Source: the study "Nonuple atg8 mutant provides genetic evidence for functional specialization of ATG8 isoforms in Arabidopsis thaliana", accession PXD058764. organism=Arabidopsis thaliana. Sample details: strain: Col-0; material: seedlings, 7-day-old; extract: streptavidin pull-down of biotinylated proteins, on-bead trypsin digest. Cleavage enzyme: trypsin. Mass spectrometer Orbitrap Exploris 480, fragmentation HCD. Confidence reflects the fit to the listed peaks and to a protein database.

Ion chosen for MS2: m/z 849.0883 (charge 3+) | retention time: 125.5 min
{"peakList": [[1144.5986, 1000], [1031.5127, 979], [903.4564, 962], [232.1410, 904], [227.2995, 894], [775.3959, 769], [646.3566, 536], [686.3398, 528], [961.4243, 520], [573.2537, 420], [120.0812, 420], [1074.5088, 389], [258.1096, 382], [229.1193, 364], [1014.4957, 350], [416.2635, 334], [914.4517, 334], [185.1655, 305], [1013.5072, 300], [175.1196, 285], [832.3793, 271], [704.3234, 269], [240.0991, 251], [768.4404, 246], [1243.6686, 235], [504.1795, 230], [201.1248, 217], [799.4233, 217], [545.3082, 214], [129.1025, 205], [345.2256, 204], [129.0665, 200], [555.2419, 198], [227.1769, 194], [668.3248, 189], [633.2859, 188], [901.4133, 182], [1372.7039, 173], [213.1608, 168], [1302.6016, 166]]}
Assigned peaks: 175.1196 -> y1 +R | 232.1410 -> y2 +G | 345.2256 -> y3 +I | 416.2635 -> y4 +A | 545.3082 -> y5 +E | 646.3566 -> y6 +T | 775.3959 -> y7 +E | 903.4564 -> y8 +Q | 1031.5127 -> y9 +Q | 1144.5986 -> y10 +L | 1243.6686 -> y11 +V | 1372.7039 -> y12 +E | 229.1193 -> b2 +ID | 573.2537 -> b5 +EQS | 686.3398 -> b6 +L | 799.4233 -> b7 +I | 914.4517 -> b8 +D | 1302.6016 -> b11 +MQE | 1013.5072 -> y9-H2O | 1014.4957 -> y9-NH3 | 555.2419 -> b5-H2O | 668.3248 -> b6-H2O | 201.1248 -> a2 | 185.1655 -> internal-VL-CO | 213.1608 -> internal-VL | 227.1769 -> internal-LI | 240.0991 -> internal-EQ-H2O | 258.1096 -> internal-EQ | 504.1795 -> internal-DMQE
Candidate peptides:
* IDEQSLIDMQEVLQQETEAIGR: near certain
PTMs: none | Molecular formula: C106H177N29O41S | Precursor mass error: +2.1 ppm | Intensity explained: 75% | Measured neutral mass: 2544.243 Da | Order taken from the database: I1-D2, E3-S5, M9-Q10